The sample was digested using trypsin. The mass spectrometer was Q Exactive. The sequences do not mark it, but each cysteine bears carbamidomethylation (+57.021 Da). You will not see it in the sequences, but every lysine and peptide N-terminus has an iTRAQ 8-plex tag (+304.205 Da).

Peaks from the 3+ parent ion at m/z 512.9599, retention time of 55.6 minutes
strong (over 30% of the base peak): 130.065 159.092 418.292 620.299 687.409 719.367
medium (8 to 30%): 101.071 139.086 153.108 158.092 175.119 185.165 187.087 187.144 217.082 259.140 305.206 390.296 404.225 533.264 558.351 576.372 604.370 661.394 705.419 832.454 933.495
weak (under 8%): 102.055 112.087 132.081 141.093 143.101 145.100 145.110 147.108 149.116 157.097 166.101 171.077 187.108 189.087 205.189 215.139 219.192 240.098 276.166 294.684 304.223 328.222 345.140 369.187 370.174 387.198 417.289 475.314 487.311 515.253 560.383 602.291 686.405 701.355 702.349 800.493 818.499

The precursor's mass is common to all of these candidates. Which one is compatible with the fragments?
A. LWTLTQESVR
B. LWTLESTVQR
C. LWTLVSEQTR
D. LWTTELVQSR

C, that is, LWTLVSEQTR.

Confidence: 99%
Assigned peaks:
- immonium Q, 101.07
- immonium E, 102.06
- immonium R-NH3, 112.09
- y1-NH3, 158.09
- immonium W, 159.09
- y1, 175.12
- int VS, 187.11
- int TL-CO, 187.14
- int SE-CO, 189.09
- int TL, 215.14
- int SE, 217.08
- y2-NH3, 259.14
- y2, 276.17
- int SEQ, 345.14
- y3-NH3, 387.20
- a1, 390.30
- y3, 404.23
- b1, 418.29
- y4-H2O, 515.25
- y4, 533.26
- a2, 576.37
- y5-H2O, 602.29
- b2, 604.37
- y5, 620.30
- b3-H2O, 687.41
- y6-H2O, 701.36
- y6-NH3, 702.35
- b3, 705.42
- y6, 719.37
- b4-H2O, 800.49
- b4, 818.50
- y7, 832.45
- y8, 933.50